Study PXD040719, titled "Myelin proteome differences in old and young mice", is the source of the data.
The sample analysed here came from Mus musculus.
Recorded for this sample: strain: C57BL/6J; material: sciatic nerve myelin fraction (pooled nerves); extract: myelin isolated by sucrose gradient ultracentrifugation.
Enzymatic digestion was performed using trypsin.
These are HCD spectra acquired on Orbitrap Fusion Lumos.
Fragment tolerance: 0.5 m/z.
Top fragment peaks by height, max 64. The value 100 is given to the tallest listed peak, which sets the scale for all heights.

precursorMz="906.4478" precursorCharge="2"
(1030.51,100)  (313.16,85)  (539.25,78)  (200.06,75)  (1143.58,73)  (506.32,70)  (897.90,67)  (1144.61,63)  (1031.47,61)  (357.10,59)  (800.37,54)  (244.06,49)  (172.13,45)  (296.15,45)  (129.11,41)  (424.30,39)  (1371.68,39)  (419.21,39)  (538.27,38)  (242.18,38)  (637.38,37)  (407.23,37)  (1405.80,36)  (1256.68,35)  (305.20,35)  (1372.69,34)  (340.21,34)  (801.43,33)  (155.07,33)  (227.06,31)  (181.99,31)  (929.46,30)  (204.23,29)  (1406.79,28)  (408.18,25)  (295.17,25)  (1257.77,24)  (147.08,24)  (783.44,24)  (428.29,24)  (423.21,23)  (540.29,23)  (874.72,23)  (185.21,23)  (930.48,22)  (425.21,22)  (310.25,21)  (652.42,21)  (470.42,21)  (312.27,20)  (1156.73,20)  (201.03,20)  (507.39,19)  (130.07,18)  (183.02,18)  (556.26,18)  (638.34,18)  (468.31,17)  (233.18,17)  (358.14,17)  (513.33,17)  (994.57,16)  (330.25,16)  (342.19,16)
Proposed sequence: QALQDLLTEYMSNTGK, 99%
Modified residues: none | Elemental formula: C77H126N20O28S | Calculated mass: 1810.8771 Da | Intensity explained: 64% | Bonds covered: 14 of 15 | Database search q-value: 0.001 | From protein: Catenin alpha-3 (Ctnna3, Q65CL1) | Location: 337-352 | Protein's organism: Mus musculus | Precursor neutral mass: 1810.881 Da
Explained peaks: 129.11 (y1-H2O); 147.08 (y1); 172.13 (a2); 200.06 (b2); 204.23 (y2); 295.17 (b3-H2O); 296.15 (b3-NH3); 305.20 (y3); 313.16 (b3); 419.21 (y4); 423.21 (b4-H2O); 424.30 (b4-NH3); 506.32 (y5); 507.39 (y5 isotope); 538.27 (b5-H2O); 539.25 (b5-NH3); 540.29 (b5-NH3 isotope); 556.26 (b5); 637.38 (y6); 638.34 (y6 isotope); 652.42 (b6-NH3); 783.44 (y7-NH3); 800.37 (y7); 801.43 (y7 isotope); 929.46 (y8); 930.48 (y8 isotope); 994.57 (b9-H2O); 1030.51 (y9); 1031.47 (y9 isotope); 1143.58 (y10); 1144.61 (y10 isotope); 1256.68 (y11); 1257.77 (y11 isotope); 1371.68 (y12); 1372.69 (y12 isotope)